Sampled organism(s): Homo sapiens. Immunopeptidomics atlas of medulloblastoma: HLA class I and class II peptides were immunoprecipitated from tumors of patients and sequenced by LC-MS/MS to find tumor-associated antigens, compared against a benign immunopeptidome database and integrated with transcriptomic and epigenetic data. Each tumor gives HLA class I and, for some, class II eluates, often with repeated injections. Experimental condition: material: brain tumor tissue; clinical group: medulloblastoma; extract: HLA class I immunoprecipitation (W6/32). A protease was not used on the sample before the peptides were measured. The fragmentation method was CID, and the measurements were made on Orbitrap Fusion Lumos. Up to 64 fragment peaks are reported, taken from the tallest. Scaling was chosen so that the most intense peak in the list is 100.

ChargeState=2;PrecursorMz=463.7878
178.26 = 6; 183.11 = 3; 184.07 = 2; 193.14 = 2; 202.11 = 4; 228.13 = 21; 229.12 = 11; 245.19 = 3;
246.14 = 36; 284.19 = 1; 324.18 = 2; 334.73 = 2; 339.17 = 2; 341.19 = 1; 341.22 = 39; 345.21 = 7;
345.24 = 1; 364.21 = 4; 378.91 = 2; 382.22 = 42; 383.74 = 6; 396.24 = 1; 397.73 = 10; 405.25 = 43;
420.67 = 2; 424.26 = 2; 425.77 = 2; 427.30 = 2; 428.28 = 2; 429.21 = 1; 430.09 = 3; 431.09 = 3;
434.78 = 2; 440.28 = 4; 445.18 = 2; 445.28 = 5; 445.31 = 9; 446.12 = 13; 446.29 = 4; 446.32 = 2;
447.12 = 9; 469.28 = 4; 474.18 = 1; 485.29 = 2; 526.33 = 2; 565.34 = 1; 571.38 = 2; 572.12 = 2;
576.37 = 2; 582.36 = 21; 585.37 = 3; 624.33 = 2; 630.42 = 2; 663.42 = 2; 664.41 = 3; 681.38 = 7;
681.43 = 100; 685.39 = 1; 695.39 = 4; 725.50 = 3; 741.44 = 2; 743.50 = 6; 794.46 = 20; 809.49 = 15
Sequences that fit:
- QQVILVQV | fairly high, 95%
PTMs: none | Calculated mass: 925.5597 Da | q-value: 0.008 | Observed mass: 925.561 Da
Fragment matches:
ion	m/z
y2-H2O	228.13
y2-NH3	229.12
y2	246.14
b3-NH3	339.17
internal QVI	341.22
y3	345.21
b4	469.28
b5-NH3	565.34
y5	571.38
b5	582.36
b6-H2O	663.42
b6-NH3	664.41
b6	681.43
b7	809.49